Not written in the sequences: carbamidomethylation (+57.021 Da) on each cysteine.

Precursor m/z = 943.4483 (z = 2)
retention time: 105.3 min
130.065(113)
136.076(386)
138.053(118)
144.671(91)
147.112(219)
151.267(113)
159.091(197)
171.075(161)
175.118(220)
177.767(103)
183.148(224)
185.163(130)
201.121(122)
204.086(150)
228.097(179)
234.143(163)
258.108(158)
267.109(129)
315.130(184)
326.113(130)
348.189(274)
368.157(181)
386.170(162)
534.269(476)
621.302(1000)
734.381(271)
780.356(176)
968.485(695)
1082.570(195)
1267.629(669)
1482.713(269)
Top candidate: STGSASQGEISFLSWNSK
Estimated probability: 0.99
Chemical formula: C81H124N22O30
Calculated mass: 1884.8854 Da
Precursor error: -1.8 ppm
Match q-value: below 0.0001
Protein match: Sec16 Sec23-binding domain-containing protein (LOC100788642, I1L5K0)
Position in protein: 166-183
Protein's organism: Glycine max
Order not shown by the fragments: S1-A5, S6-Q7, G8-I10, S11-F12
Peak identities: y1 (147.112), W immonium (159.091), b2-H2O (171.075), internal IS (201.121), b3-H2O (228.097), y2 (234.143), b4-H2O (315.130), y3 (348.189), b5-H2O (386.170), y4 (534.269), y5 (621.302), y6 (734.381), y8 (968.485), y11 (1267.629), y13 (1482.713)

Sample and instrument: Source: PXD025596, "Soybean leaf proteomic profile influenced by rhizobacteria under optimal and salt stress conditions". Species of origin: Glycine max. Conditions of this sample: material: leaf; setting: growth chamber, vermiculite; time: 28 days after planting. Enzyme used for proteolysis: trypsin. Source instrument: Q Exactive HF.